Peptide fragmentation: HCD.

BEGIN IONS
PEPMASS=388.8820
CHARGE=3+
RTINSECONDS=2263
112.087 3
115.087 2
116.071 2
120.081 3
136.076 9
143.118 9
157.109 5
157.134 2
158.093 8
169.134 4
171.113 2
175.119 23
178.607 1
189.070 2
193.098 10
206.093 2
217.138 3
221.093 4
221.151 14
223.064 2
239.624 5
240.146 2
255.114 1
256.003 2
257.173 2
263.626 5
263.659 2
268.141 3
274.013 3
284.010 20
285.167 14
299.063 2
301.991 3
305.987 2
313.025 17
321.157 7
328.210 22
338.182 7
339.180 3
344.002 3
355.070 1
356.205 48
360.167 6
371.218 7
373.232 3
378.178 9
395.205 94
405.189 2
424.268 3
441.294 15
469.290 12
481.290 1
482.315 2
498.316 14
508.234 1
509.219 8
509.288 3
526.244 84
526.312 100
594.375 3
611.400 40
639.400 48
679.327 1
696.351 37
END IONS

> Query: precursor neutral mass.
By the relation M = (m/z − 1.00728) × 3, M is 1163.624 Da.

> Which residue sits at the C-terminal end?
R, that is, arginine.

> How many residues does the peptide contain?
Residues: 10.

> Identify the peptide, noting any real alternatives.
RQAIGLMGYR
Confidence: very strong, 99%

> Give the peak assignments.
* 526.312 = b5
* 395.205 = y3
* 526.244 = y4
* 639.400 = b6
* 356.205 = b3
* 611.400 = a6
* 696.351 = y6
* 175.119 = y1
* 328.210 = a3
* 441.294 = a4
* 498.316 = a5
* 285.167 = b2
* 469.290 = b4
* 193.098 = internal-GY-CO
* 136.076 = imm. Y
* 378.178 = y3-NH3
* 143.118 = internal-IG-CO
* 158.093 = y1-NH3
* 509.219 = y4-NH3
* 338.182 = y2
* 321.157 = y2-NH3
* 157.109 = y1-H2O
* 263.626 = y4++
* 221.093 = internal-GY
* 268.141 = b2-NH3
* 339.180 = b3-NH3
* 509.288 = b5-NH3
* 112.087 = imm. R-NH3
* 171.113 = internal-IG
* 189.070 = internal-MG
* 263.659 = b5++
* 257.173 = a2
* 255.114 = y4-NH3++
* 178.607 = b3++
* 679.327 = y6-NH3
* 508.234 = y4-H2O

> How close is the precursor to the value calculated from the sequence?
The calculated m/z is 388.8817, so the error is +0.7 ppm.